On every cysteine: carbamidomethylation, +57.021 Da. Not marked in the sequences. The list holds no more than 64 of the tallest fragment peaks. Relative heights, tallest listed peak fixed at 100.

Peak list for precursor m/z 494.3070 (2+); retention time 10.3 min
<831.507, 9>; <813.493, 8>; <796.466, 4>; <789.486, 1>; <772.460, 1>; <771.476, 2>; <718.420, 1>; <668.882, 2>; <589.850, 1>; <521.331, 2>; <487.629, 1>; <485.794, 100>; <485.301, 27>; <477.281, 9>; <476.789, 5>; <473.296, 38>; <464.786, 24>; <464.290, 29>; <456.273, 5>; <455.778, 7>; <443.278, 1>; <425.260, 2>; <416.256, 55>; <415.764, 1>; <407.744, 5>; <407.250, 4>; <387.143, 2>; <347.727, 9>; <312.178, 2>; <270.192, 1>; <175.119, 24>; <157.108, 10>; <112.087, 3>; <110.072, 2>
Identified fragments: y1 = 175.119; y2 = 312.178; y3 = 425.260; y5 = 718.420; y6 = 831.507; y6 2+ = 416.256; b2 = 270.192; b3 = 407.250; b6 = 813.493; y1-H2O = 157.108; y6-NH3 2+ = 407.744; b6-NH3 = 796.466; precursor-H2O 2+ = 485.301; precursor-NH3 2+ = 485.794; Imm-H = 110.072; Imm-R-NH3 = 112.087
Suggested sequence: RLHRIHR
Probability correct: 98%
Competing matches: nothing close
PTMs: none
Formula: C42H74N20O8
Monoisotopic mass: 986.5998 Da
Error: -0.4 ppm
Matched intensity: 65%
Bond coverage: 6 of 6
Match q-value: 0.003
From protein: Protamine-2 (PRM2, P04554)
Protein's organism: Homo sapiens
Order not shown by the fragments: none

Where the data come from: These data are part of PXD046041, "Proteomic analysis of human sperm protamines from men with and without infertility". Sampled organism(s): Homo sapiens. The sample was digested using trypsin. The experiment used Orbitrap Fusion Lumos as its mass spectrometer.